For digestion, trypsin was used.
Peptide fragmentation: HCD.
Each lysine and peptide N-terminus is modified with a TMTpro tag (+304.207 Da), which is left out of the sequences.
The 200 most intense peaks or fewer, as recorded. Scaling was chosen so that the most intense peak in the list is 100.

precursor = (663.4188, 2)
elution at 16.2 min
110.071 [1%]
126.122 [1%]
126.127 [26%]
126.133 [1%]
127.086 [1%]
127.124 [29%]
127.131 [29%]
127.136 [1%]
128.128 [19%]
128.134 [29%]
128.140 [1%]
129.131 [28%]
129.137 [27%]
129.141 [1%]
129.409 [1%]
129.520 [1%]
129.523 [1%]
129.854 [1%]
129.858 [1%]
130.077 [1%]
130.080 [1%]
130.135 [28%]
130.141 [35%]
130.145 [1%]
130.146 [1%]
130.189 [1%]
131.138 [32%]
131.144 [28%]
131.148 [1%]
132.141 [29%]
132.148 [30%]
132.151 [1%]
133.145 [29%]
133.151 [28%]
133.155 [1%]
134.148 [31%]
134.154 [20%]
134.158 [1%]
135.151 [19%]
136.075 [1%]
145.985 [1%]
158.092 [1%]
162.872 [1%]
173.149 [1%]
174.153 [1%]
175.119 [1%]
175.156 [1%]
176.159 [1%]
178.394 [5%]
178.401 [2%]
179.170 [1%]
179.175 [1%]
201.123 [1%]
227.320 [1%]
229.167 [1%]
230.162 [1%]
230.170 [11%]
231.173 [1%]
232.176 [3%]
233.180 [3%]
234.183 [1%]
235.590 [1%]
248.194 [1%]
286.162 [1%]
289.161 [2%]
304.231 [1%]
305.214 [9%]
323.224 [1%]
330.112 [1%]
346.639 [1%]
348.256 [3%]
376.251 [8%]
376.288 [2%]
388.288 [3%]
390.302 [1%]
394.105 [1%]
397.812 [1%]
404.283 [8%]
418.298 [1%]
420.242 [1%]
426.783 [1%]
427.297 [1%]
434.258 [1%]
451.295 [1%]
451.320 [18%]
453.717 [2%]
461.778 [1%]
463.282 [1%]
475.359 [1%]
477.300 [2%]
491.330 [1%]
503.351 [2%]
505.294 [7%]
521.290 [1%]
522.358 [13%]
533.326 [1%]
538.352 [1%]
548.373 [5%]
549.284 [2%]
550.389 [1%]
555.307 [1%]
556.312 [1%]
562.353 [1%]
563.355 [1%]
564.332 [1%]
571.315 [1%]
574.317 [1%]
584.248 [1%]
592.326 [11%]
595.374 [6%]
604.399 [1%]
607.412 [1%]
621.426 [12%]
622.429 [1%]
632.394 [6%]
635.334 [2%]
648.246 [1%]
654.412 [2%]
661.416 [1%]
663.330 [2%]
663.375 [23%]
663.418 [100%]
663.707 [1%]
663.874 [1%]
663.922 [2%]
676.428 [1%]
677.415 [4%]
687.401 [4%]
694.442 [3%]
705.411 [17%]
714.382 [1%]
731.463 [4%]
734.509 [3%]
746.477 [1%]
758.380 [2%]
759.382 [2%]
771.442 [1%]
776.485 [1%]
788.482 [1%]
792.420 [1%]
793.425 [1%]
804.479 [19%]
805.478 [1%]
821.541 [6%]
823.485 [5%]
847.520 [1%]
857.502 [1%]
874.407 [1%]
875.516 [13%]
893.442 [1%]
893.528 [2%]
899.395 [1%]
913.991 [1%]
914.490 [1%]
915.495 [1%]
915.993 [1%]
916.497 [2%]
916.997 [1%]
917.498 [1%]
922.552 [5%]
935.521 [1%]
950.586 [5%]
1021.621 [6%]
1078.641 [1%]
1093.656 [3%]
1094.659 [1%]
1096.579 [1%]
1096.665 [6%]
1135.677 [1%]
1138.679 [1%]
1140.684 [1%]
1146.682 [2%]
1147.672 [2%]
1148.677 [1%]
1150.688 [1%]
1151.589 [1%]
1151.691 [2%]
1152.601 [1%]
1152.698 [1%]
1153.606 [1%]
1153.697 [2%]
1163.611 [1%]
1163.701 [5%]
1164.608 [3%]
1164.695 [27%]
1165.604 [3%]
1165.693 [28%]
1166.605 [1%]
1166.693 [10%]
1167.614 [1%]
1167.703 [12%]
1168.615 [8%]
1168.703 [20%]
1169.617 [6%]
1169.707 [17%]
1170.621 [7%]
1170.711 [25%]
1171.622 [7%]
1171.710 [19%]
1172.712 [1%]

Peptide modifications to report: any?
No, none to report.

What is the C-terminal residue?
K = lysine.

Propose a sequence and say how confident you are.
AESIVAK
How sure: 0.99

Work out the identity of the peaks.
  126.122 reporter
  126.127 reporter
  126.133 reporter
  127.124 reporter
  127.131 reporter
  127.136 reporter
  128.128 reporter
  128.134 reporter
  128.140 reporter
  129.131 reporter
  129.137 reporter
  129.141 reporter
  130.135 reporter
  130.141 reporter
  130.145 reporter
  130.146 reporter
  131.138 reporter
  131.144 reporter
  131.148 reporter
  132.141 reporter
  132.148 reporter
  132.151 reporter
  133.145 reporter
  133.151 reporter
  133.155 reporter
  134.148 reporter
  134.154 reporter
  134.158 reporter
  135.151 reporter
  305.214 cleaved tag
  348.256 a_1
  376.251 b_1
  451.320 y_1
  477.300 a_2
  505.294 b_2
  522.358 y_2
  564.332 a_3
  574.317 b_3-H2O
  592.326 b_3
  604.399 y_3-NH3
  621.426 y_3
  622.429 y_3 isotope
  654.412 parent-H2O^2+
  663.418 parent^2+
  663.922 parent^2+ isotope
  677.415 a_4
  687.401 b_4-H2O
  705.411 b_4
  734.509 y_4
  776.485 a_5
  804.479 b_5
  805.478 b_5 isotope
  821.541 y_5
  847.520 a_6
  857.502 b_6-H2O
  875.516 b_6
  950.586 y_6

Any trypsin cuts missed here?
Missed cleavages: none.

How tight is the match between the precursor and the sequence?
With a calculated m/z of 663.4178, the error comes to +1.4 ppm.